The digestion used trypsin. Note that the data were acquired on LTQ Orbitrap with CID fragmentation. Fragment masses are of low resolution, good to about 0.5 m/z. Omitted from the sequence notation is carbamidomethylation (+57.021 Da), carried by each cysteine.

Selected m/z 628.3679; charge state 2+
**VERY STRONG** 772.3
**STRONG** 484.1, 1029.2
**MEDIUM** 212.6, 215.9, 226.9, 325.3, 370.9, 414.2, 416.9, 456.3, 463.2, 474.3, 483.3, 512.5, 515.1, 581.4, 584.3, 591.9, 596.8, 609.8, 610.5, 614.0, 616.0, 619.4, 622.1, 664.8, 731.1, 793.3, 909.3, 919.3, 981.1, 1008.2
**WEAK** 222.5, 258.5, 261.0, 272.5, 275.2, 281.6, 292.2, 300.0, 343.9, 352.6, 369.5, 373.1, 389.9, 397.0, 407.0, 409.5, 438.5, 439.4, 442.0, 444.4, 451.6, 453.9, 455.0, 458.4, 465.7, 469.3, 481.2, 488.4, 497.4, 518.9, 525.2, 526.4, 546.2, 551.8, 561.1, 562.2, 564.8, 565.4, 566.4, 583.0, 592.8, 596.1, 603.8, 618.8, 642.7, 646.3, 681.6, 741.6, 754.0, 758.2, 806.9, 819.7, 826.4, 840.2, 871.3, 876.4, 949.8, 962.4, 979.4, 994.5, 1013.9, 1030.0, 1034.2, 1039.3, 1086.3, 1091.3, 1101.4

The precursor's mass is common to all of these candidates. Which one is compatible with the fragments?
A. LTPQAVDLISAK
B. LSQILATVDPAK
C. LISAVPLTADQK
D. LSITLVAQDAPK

The answer is C. Compare the matched b and y ions: 3 for A, 2 for B, 11 for C and 1 for D.

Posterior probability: 0.90
Peak identities: 226.9 [b2+]; 456.3 [a5+]; 484.1 [b5+]; 515.1 [y10++]; 562.2 [y5+]; 619.4 [p-H2O++]; 772.3 [y7+]; 871.3 [y8+]; 1029.2 [y10+]; 1030.0 [y10+ isotope]; 1091.3 [b11-H2O+]